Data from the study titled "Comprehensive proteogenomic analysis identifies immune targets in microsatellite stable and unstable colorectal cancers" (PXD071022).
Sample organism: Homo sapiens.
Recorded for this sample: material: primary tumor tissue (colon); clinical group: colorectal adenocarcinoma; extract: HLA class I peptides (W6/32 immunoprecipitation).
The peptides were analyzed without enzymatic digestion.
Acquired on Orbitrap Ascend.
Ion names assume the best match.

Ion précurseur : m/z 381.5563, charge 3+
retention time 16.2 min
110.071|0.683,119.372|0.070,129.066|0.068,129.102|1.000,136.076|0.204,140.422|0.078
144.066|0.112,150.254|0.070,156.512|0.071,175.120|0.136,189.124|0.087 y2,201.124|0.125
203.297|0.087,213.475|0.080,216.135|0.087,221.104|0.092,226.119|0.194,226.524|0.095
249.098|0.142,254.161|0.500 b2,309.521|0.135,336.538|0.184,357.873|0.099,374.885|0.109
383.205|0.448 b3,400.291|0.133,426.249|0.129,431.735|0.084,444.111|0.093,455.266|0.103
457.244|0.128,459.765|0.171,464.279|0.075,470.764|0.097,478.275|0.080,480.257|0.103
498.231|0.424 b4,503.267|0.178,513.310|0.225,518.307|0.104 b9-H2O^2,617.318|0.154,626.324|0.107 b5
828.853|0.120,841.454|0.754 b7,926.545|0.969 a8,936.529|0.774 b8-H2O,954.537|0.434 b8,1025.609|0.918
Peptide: RPEDKSKIVA
Match confidence: 99%
Other candidates: none found
Elemental formula: C49H87N15O16
Calculated monoisotopic mass: 1141.6455 Da
Precursor error: +1.4 ppm
Explained intensity: 41%
Backbone bonds with an ion: 6 of 9
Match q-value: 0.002
Taxon: Homo sapiens